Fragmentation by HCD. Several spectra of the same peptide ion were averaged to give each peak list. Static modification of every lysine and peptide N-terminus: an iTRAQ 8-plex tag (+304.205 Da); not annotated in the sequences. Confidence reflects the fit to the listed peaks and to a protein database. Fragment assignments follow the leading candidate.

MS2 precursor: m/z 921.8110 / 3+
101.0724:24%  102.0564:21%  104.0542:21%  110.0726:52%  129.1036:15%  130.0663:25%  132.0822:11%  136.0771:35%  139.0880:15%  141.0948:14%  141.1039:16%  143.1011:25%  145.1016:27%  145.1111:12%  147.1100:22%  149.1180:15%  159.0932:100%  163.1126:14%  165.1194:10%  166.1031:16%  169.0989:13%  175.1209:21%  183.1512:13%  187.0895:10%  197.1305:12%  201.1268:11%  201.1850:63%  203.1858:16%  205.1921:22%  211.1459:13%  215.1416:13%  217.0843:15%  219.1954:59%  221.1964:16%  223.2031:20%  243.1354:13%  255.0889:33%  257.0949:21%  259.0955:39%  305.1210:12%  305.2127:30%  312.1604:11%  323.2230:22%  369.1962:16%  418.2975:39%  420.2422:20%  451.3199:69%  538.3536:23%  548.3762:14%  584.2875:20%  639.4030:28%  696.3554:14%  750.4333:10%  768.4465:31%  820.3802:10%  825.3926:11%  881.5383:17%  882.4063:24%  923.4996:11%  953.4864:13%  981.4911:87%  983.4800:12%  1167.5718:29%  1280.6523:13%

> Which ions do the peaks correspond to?
ion	m/z
y1 +K	451.3199
y2 +S	538.3536
y3 +T	639.4030
y4 +E	768.4465
y5 +I	881.5383
b1 +D	420.2422
b3 +FE	696.3554
b4 +E	825.3926
b6 +GV	981.4911
b7 +W	1167.5718
b8 +L	1280.6523
y4-H2O	750.4333
a6	953.4864
immonium E	102.0564
immonium W	159.0932
cleaved tag	305.2127

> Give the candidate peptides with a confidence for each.
DFEEGVWLSELSDAIETSK (almost certain)

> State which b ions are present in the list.
b1, b3, b4, b6, b7 and b8.

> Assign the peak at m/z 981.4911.
The ion b6 accounts for m/z 981.4911: the first 6 residues (DFEEGV), charge 1+.

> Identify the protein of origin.
Glutarate 2-hydroxylase (glaH, P76621), residues 252 to 270.

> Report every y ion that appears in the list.
y1, y2, y3, y4 and y5.